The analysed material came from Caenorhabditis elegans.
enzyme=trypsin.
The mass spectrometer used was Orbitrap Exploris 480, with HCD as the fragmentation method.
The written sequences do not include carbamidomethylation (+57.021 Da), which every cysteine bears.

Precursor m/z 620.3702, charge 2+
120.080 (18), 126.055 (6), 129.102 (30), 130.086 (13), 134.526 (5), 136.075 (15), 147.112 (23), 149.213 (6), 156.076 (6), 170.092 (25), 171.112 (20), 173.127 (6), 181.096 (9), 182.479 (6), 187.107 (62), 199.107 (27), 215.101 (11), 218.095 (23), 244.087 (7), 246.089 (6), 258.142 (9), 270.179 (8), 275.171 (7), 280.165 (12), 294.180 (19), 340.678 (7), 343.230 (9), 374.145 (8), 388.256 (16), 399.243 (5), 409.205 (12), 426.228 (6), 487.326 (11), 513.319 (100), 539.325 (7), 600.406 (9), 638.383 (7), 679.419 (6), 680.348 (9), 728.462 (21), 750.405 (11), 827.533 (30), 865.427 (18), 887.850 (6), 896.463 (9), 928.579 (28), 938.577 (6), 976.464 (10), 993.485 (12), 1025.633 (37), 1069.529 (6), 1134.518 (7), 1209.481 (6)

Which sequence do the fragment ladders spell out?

The precursor has m/z 620.3702 and charge 2+, which gives a neutral mass of 1238.726 Da.

y ladder (C-terminus first), start = water + proton (19.018):
y1 147.112: +128.094 = K
y2 275.171: +128.059 = Q
y3 388.256: +113.085 = L/I
y4 487.326: +99.070 = V
y5 600.406: +113.080 = L/I
y6 728.462: +128.056 = Q
y7 827.533: +99.071 = V
y8 928.579: +101.046 = T
y9 1025.633: +97.054 = P
Subtract the last y ion from the whole peptide (MH+): 214.10 = a gap consistent with D + V

Together the steps give (214.10 Da)PTVQLVLQK, with each open stretch written as its mass. L is written for L/I.

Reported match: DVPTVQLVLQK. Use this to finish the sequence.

The gap of 214.10 is DV, calculated 214.095.
The peptide's calculated mass is 1238.723 Da.

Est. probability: 0.99
Assigned peaks:
- y9^2, 513.319
- a2, 187.107
- y9, 1025.633
- y7, 827.533
- y1-H2O, 129.102
- y8, 928.579
- internal-PT, 199.107
- y1, 147.112
- y6, 728.462
- internal-PT-CO, 171.112
- y3, 388.256
- y1-NH3, 130.086
- y4, 487.326
- b2, 215.101
- y2-NH3, 258.142
- internal-PT-H2O, 181.096
- y5, 600.406
- y2, 275.171
- internal-PTVQLV, 638.383